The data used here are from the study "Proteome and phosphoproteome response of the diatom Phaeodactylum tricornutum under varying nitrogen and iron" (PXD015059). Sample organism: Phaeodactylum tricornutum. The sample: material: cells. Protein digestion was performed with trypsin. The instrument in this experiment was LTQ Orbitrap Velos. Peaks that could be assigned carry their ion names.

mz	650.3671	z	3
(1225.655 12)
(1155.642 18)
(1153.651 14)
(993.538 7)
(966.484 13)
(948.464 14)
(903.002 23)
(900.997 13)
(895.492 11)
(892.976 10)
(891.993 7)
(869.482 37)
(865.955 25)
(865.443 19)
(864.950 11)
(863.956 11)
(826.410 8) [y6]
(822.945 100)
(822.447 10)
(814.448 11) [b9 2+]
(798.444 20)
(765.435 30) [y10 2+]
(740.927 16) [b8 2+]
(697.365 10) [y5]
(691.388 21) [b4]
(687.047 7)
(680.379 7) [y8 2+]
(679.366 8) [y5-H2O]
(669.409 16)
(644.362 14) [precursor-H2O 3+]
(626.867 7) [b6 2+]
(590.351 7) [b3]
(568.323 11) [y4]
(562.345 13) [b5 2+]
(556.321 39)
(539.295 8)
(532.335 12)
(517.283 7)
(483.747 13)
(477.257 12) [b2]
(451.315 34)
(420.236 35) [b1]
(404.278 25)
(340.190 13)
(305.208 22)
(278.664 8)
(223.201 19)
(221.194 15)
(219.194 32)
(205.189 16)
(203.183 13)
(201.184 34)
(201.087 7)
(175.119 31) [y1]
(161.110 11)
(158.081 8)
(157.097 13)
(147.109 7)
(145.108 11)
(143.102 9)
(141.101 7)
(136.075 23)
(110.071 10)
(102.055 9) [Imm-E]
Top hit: [iTRAQ8plex]-DGLTK[iTRAQ8plex]EEVFFR, 99%
Monoisotopic mass: 1948.0879 Da; Mass error: -4.3 ppm; Intensity explained: 23%; Bonds covered: 10 of 10; From protein: Dynamin GTPase (DYN1, B7G3L7); Residues: 266-276; Protein's organism: Phaeodactylum tricornutum; Residues whose order the peaks leave open: none